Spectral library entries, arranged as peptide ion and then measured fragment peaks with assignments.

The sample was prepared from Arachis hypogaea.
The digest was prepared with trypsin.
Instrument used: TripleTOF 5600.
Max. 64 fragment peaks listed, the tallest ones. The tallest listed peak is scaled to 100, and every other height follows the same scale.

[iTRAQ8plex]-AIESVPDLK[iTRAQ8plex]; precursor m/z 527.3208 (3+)
[102.05,2] | [129.10,2] | [141.09,3] | [141.10,6] | [143.10,8] | [145.10,2] | [145.11,7] | [147.11,5]
[159.11,3] | [161.11,2] | [163.11,1] | [181.06,5] | [185.09,11] = int. PD-CO | [188.11,2] | [199.07,5] | [201.12,2]
[201.18,21] | [203.18,5] | [213.09,23] = int. PD | [215.12,3] | [219.19,15] | [221.19,4] | [233.13,3] | [243.15,2]
[299.11,3] | [304.23,4] | [305.21,10] = cleaved tag | [312.15,5] = int. VPD | [316.13,1] | [326.17,3] = int. PDL | [344.20,2] | [346.22,2]
[348.16,1] | [348.25,6] = a1 | [375.24,3] | [375.26,1] | [376.25,100] = b1 | [384.19,2] | [451.32,25] = y1 | [452.34,2]
[461.34,7] = a2 | [489.33,31] = b2 | [558.30,2] | [564.40,26] = y2 | [590.38,3] = a3 | [617.37,1] | [618.37,29] = b3 | [619.36,1]
[661.41,1] | [675.40,1] | [677.41,6] | [677.44,1] | [679.43,19] = y3 | [680.46,1] | [687.40,39] = b4-H2O | [705.41,29] = b4
[758.48,2] = y4-H2O | [775.48,2] | [776.48,11] | [776.48,31] = y4 | [786.46,6] = b5-H2O | [786.50,2] | [804.46,2] | [804.49,4]
ID confidence: near certain